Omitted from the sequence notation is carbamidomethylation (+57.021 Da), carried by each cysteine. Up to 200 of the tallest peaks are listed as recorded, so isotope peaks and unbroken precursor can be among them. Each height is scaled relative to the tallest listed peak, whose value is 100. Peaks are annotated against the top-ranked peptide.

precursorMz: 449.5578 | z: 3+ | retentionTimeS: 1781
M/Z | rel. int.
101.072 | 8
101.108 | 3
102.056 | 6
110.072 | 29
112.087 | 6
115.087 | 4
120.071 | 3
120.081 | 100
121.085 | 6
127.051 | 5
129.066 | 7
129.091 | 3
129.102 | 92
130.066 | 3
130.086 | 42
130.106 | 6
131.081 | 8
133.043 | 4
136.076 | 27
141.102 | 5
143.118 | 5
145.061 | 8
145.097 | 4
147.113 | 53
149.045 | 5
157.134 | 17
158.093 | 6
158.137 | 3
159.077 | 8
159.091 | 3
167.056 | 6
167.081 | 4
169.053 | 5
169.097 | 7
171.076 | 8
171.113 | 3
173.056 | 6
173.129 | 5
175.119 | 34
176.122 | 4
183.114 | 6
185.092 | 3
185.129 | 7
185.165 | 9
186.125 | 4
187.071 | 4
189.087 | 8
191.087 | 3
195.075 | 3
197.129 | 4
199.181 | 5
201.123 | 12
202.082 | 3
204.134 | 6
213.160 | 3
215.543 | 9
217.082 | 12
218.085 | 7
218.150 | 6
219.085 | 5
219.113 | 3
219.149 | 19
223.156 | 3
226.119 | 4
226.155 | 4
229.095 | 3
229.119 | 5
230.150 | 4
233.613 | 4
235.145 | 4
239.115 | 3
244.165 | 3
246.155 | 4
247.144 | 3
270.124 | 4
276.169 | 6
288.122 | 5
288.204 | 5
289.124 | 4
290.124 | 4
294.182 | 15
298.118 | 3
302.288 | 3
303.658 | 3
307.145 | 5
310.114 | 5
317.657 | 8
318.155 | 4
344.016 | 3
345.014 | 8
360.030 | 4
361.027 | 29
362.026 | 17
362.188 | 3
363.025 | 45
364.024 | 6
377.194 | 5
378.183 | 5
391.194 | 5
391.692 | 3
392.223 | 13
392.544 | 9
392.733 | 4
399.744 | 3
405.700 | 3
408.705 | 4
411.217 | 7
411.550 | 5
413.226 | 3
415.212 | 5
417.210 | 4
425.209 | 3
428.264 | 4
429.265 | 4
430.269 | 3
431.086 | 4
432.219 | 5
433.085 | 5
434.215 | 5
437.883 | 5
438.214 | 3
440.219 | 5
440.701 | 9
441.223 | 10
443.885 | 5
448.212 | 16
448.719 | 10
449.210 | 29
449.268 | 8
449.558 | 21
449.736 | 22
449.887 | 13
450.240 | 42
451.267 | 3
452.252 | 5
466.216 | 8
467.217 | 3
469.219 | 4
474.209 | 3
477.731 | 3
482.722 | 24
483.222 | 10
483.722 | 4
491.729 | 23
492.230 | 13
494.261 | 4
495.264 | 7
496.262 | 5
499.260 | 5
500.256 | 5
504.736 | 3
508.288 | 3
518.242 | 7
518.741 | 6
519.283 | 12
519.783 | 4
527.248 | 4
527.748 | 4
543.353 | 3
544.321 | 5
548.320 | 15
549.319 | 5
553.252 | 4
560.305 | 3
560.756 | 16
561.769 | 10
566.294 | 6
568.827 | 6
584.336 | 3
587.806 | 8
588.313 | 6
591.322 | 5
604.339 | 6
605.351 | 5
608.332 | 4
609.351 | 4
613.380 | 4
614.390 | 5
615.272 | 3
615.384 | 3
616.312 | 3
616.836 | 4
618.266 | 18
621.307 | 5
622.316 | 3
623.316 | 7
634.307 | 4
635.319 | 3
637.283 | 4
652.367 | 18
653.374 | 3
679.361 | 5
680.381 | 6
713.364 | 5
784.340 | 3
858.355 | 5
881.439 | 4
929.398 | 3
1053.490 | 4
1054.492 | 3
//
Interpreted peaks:
imm(F): 120.081
y1-H2O: 129.102
y1: 147.113
y1-NH3: 130.086
imm(H): 110.072
b9-H2O 2+: 482.722
b9 2+: 491.729
prec 3+: 449.558
y2: 294.182
b9 2+ 13C: 492.230
y9 2+: 519.283
b9-H2O 2+ 13C: 483.222
y10 2+: 587.806
b4: 466.216
b6 2+: 317.657
a2: 145.061
y11 3+: 411.217
b10-H2O 2+: 518.242
y2-H2O: 276.169
imm(R-NH3): 112.087
y1-H2O 13C: 130.106
imm(F) 13C: 121.085
b10-H2O 2+ 13C: 518.741
y10 2+ 13C: 588.313
y5: 566.294
b2: 173.056
y3 2+: 183.114
prec-NH3 3+: 443.885
y6: 713.364
b3: 310.114
y11 3+ 13C: 411.550
b7 2+: 391.194
y4: 452.252
b6: 634.307
b10: 1053.490
b9-H2O 2+ 13C2: 483.722
b10 2+: 527.248
y9 2+ 13C: 519.783
b10 2+ 13C: 527.748
b6 2+ 13C: 318.155
b4 2+: 233.613
b10 13C: 1054.492
b7 2+ 13C: 391.692
imm(K): 101.108
b4 13C: 467.217
Leading candidate: DGHRPAFNSAFK
Reliability: 99%
Bonds covered: 10 of 11
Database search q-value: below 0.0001
Protein: Haloacid dehalogenase-like hydrolase family protein (Esi_0309_0026, D7FWN8)
Residues: 71-82
Species: Ectocarpus siliculosus
Residues the ladder does not order: P5-A6

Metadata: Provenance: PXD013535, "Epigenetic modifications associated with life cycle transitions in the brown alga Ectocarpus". Organism of origin: Ectocarpus siliculosus. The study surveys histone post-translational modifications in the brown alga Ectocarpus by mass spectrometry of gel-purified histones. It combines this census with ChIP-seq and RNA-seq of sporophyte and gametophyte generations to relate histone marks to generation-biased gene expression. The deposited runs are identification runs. Experimental condition: strain: Ec32; material: histones from isolated nuclei; extract: acid-extracted histones, SDS-PAGE gel band, protease digest. The protease here was trypsin. The instrument was Q Exactive HF-X, and the fragmentation method was HCD.